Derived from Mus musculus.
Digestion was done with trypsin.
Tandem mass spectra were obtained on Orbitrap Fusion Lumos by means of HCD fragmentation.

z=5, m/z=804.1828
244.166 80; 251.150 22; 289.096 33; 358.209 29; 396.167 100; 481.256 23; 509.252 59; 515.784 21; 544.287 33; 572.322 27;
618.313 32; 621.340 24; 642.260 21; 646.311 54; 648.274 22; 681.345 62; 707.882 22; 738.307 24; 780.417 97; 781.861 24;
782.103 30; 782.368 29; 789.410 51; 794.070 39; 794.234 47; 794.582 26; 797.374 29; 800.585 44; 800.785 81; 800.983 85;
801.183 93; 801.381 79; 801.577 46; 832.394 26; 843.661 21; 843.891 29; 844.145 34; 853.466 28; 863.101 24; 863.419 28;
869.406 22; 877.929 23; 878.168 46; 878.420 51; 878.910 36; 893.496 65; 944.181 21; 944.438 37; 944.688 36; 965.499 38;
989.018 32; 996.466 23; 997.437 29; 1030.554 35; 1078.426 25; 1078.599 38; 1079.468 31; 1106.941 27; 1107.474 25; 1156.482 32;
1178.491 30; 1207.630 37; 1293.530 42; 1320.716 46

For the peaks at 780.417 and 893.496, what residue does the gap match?
Taking the difference yields 113.079, in agreement with leucine or isoleucine (L/I), residue mass 113.084.

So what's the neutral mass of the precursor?
Applying (m/z − 1.00728) × 5 yields 4015.878 Da.

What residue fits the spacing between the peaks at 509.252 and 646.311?
The spacing comes out at 137.059. That corresponds to histidine (H), residue mass 137.059.

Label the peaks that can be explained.
- y2 +PK, 244.166
- y3 +N, 358.209
- y4 +W, 544.287
- y5 +H, 681.345
- y6 +V, 780.417
- y7 +L, 893.496
- y8 +H, 1030.554
- y8 2+, 515.784
- y9 2+ +L, 572.322
- y12 2+ +AAE, 707.882
- y13 2+ +Y, 789.410
- y14 2+ +K, 853.466
- y16 3+ +GV, 621.340
- y17 2+ +D, 989.018
- y23 3+, 863.101
- b3 +[-17.0265]-QFH, 396.167
- b4 +L, 509.252
- b5 +H, 646.311
- b6 +W, 832.394
- b10, 1178.491
- b11 +D, 1293.530
- b20 2+, 1106.941
- b20 3+, 738.307
- b21 2+ +V, 1156.482
- b27 3+, 996.466
- a4, 481.256
- a5, 618.313
- prec-H2O 5+, 800.585
- prec-NH3 5+, 800.785
- int HL, 251.150
- prec-NH3 5+ isotope, 800.983
- prec-NH3 5+ 2nd isotope, 801.183
- prec-NH3 5+ 3rd isotope, 801.381

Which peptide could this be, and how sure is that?
1. [-17.0265]-QFHLHWGSSDDHGSEHTVDGVKYAAELHLVHWNPK 0.99